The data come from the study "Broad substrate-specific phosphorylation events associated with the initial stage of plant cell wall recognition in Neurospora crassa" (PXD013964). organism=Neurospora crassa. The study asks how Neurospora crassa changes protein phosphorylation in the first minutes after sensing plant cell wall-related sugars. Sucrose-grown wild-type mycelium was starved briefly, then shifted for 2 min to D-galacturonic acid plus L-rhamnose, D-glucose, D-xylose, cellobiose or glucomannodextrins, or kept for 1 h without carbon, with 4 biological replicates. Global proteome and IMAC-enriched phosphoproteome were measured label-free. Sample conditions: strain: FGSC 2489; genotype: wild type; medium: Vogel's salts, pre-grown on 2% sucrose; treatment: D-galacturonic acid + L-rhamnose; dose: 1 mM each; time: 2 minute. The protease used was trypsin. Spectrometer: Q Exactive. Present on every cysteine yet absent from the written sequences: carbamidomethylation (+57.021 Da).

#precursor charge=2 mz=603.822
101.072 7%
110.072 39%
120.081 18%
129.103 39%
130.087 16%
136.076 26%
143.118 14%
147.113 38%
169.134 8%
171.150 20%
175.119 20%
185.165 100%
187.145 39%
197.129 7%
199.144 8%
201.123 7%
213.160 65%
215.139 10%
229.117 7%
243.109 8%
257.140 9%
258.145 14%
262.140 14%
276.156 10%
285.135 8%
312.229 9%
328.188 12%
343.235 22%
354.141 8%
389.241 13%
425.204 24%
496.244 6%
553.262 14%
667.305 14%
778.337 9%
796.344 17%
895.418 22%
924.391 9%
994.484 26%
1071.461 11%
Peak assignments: {"147.113": "y1+", "262.140": "y2+", "425.204": "y3+", "496.244": "y4+", "553.262": "y5+", "667.305": "y6+", "796.344": "y7+", "895.418": "y8+", "994.484": "y9+", "213.160": "b2+", "312.229": "b3+", "129.103": "y1-H2O+", "130.087": "y1-NH3+", "778.337": "y7-H2O+", "185.165": "a2+", "171.150": "int(VV-CO)", "199.144": "int(VV)", "201.123": "int(VE-CO)", "229.117": "int(VE)", "243.109": "int(NGA)", "328.188": "int(VVE)", "136.076": "immonium Y"}
First choice: VIVVENGAYDK (confidence 0.99)
Molecular formula: C54H87N13O18
Calculated mass: 1205.6292 Da
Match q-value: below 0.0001
Species: Neurospora crassa